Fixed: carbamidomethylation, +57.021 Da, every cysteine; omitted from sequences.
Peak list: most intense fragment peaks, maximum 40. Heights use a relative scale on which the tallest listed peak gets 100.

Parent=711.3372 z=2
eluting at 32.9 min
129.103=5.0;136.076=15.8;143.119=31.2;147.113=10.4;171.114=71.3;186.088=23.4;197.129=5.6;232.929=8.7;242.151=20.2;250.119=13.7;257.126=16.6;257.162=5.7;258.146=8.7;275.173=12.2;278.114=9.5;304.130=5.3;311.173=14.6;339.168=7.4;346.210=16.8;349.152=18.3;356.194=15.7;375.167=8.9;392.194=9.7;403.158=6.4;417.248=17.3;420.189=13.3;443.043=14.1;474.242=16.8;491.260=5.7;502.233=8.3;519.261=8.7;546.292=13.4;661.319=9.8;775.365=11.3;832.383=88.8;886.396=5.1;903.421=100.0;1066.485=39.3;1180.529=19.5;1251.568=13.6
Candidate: VAANYAGNDEAAQK
Probability correct: 0.99
Lower-ranked matches: n/a
Elemental formula: C59H92N18O23
Calculated monoisotopic mass: 1420.6583 Da
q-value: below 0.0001
Measured neutral mass: 1420.660 Da
Order not shown by the fragments: V1-A2
Fragment annotation: y1-H2O (129.10), immonium Y (136.08), a2 (143.12), y1 (147.11), b2 (171.11), AN internal (186.09), b3 (242.15), NY-CO internal (250.12), AAN internal (257.13), y2-H2O (257.16), y2-NH3 (258.15), y2 (275.17), NY internal (278.11), b4-NH3 (339.17), y3 (346.21), ANY internal (349.15), b4 (356.19), y4 (417.25), AANY internal (420.19), a5 (491.26), b5-NH3 (502.23), b5 (519.26), y5 (546.29), y6 (661.32), y7 (775.37), y8 (832.38), y9-NH3 (886.40), y9 (903.42), y10 (1066.49), y11 (1180.53), y12 (1251.57)

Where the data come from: The protease here was trypsin. These spectra were measured on Q Exactive.